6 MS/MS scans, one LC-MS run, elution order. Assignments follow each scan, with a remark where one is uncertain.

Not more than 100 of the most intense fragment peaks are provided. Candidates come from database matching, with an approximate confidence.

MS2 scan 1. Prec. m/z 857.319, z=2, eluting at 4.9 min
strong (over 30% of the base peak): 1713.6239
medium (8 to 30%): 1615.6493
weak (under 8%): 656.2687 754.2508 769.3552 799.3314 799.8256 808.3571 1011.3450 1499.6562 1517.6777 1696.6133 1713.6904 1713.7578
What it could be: {"NDKSEEEQS[+79.9663]SSS[+79.9663]VK": "10%", "NDKSEEEQS[+79.9663]SS[+79.9663]SVK": "10%", "NDKSEEEQS[+79.9663]S[+79.9663]SSVK": "10%", "NDKSEEEQSSS[+79.9663]S[+79.9663]VK": "10%"}
Positional isomers that this scan does not fully resolve.
Precursor neutral mass: 1712.623 Da
Ion assignments, assuming the first: 656.2687 (y6-H3PO4) | 754.2508 (y6) | 1011.3450 (y8) | 1713.6239 (precursor)

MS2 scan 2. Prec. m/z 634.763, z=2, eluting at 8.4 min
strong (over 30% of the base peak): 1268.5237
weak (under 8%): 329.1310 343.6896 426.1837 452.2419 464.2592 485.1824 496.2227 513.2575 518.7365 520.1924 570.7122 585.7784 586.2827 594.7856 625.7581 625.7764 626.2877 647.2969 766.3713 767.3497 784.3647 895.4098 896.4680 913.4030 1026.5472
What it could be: {"Y[+79.9663]IQHT[+79.9663]YRK": "85%"}
Modifications: phosphorylation on Y1 and phosphorylation on T5; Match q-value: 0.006; Precursor neutral mass: 1267.511 Da
Ion assignments: 329.1310 (a2) | 343.6896 (y5-H3PO4++) | 464.2592 (y7-H3PO4++) | 485.1824 (b3) | 513.2575 (y7++) | 585.7784 (precursor-H3PO4++) | 586.2827 (precursor-H3PO4++ isotope) | 625.7581 (precursor-H2O++) | 647.2969 (y4) | 784.3647 (y5) | 1268.5237 (precursor)

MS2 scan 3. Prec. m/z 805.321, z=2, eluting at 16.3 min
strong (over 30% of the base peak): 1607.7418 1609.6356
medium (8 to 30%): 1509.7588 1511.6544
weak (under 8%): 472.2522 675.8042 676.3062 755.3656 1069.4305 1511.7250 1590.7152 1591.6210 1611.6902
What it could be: {"KYESDEDS[+79.9663]LGSSGR": "15%", "KYESDEDSLGSS[+79.9663]GR": "15%", "KYESDEDSLGS[+79.9663]SGR": "15%", "KY[+79.9663]ESDEDSLGSSGR": "10%"}
Positional isomers that this scan does not fully resolve.
Precursor neutral mass: 1608.627 Da
Ion assignments, assuming the first: 1609.6356 (precursor)

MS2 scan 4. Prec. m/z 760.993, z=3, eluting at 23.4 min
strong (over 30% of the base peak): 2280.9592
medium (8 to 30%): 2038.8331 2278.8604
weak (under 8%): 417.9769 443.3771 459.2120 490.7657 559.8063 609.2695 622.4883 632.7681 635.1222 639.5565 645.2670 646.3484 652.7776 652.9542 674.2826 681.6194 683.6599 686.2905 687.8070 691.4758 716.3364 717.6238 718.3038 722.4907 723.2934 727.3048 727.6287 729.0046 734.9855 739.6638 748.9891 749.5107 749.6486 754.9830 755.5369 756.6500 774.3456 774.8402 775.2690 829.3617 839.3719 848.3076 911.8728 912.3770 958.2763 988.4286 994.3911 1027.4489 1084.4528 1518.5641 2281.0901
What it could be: {"LESEM[+15.9949]EDAY[+79.9663]HEHQANLLR": "90%"}
Modifications: oxidation on M5 and phosphorylation on Y9; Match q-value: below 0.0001; Precursor neutral mass: 2279.957 Da
Ion assignments: 459.2120 (b4) | 490.7657 (y8++) | 716.3364 (y11++) | 739.6638 (precursor-CH4SO+++) | 754.9830 (precursor-H2O+++) | 775.2690 (b12-H2O++) | 829.3617 (y13-H2O++) | 848.3076 (b13++) | 911.8728 (y14++) | 1084.4528 (y17++) | 2038.8331 (y16) | 2280.9592 (precursor)

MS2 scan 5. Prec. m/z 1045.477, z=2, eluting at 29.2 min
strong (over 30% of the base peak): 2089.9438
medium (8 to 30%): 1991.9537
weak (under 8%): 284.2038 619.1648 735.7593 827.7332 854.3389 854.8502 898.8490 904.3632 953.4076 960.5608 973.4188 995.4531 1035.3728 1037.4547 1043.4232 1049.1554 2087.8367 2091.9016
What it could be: {"ALVVPEPEPDSDS[+79.9663]NQERK": "35%", "ALVVPEPEPDS[+79.9663]DSNQERK": "25%"}
Positional isomers that this scan does not fully resolve.
Precursor neutral mass: 2088.939 Da
Ion assignments, assuming the first: 854.3389 (y14++) | 953.4076 (y16++) | 1043.4232 (y8) | 2089.9438 (precursor)

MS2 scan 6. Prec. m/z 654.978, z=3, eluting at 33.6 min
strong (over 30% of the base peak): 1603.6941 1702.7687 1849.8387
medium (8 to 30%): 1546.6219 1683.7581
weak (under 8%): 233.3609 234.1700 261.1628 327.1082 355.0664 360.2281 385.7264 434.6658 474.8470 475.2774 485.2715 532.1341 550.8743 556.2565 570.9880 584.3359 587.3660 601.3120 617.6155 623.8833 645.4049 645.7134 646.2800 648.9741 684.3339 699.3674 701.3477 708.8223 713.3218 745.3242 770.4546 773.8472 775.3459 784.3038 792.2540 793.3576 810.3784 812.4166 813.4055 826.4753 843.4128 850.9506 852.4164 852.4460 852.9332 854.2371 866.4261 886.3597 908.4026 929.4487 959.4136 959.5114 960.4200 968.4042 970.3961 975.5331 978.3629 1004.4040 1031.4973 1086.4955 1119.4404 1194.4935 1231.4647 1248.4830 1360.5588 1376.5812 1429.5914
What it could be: {"IFVGGIKEDTEEY[+79.9663]NLR": "99%"}
Modifications: phosphorylation on Y13; Precursor neutral mass: 1961.912 Da
Ion assignments: 261.1628 (b2) | 360.2281 (b3) | 587.3660 (b6) | 648.9741 (precursor-H2O+++) | 745.3242 (y11++) | 773.8472 (y12++) | 793.3576 (y13-H2O++) | 826.4753 (b8-H2O) | 959.5114 (b9) | 1004.4040 (y7) | 1119.4404 (y8) | 1231.4647 (y9-NH3) | 1248.4830 (y9) | 1376.5812 (y10) | 1603.6941 (y13) | 1702.7687 (y14) | 1849.8387 (y15)

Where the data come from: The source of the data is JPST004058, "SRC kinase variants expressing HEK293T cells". Species: Homo sapiens. Experimental condition: strain: HEK293T; material: cell lysate; extract: TiO2 phosphopeptide enrichment. Cleavage enzyme: trypsin.